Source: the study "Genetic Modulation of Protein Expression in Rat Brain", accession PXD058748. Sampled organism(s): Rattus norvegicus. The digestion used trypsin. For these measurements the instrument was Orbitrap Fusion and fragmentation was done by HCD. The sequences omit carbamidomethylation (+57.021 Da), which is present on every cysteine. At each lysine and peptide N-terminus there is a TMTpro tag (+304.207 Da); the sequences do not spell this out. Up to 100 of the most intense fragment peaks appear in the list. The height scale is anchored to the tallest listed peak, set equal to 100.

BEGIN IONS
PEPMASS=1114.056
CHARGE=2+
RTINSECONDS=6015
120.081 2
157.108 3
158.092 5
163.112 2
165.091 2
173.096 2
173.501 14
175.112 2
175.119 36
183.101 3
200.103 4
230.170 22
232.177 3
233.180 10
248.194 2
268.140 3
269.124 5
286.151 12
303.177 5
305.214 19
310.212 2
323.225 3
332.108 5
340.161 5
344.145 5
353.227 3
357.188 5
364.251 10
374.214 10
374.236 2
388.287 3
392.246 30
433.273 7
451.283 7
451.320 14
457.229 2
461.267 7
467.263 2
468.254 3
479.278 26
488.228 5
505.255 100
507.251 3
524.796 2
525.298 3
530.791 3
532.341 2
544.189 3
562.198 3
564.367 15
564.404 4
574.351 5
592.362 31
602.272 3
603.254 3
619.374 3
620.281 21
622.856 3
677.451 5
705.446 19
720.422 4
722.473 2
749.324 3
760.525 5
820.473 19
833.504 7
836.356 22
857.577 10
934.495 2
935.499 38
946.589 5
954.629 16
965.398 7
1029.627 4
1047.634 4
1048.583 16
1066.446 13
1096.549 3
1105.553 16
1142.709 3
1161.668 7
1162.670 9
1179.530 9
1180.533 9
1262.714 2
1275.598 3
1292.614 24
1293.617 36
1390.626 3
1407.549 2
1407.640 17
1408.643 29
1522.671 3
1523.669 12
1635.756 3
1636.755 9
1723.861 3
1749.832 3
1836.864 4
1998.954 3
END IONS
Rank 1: SSLLDDLLTESEDMAQR
Probability: 99%
Not ruled out: nothing close
Modifications: only the fixed ones | Elemental formula: C86[13C]7H156N22[15N]2O36S | Calculated mass: 2226.1010 Da | Share of listed intensity explained: 73% | Organism: Rattus norvegicus | Order not shown by the fragments: none
Explained peaks: 175.119 is y1, 303.177 is y2, 374.214 is y3, 505.255 is y4, 620.281 is y5, 749.324 is y6, 836.356 is y7, 965.398 is y8, 1066.446 is y9, 1179.530 is y10, 1292.614 is y11, 1407.640 is y12, 1522.671 is y13, 1635.756 is y14, 392.246 is b1, 479.278 is b2, 592.362 is b3, 705.446 is b4, 820.473 is b5, 935.499 is b6, 1048.583 is b7, 1161.668 is b8, 1262.714 is b9, 157.108 is y1-H2O, 158.092 is y1-NH3, 286.151 is y2-NH3, 357.188 is y3-NH3, 488.228 is y4-NH3, 602.272 is y5-H2O, 603.254 is y5-NH3, 1275.598 is y11-NH3, 1390.626 is y12-NH3, 461.267 is b2-H2O, 574.351 is b3-H2O, 364.251 is a1, 451.283 is a2, 564.367 is a3, 677.451 is a4, 1105.553 is parent-NH3(2+), 200.103 is int AQ, 332.108 is int SED, 344.145 is int LDD, 457.229 is int LLDD, 305.214 is intact tag, 1162.670 is b8 13C, 1180.533 is y10 13C, 1293.617 is y11 13C, 1408.643 is y12 13C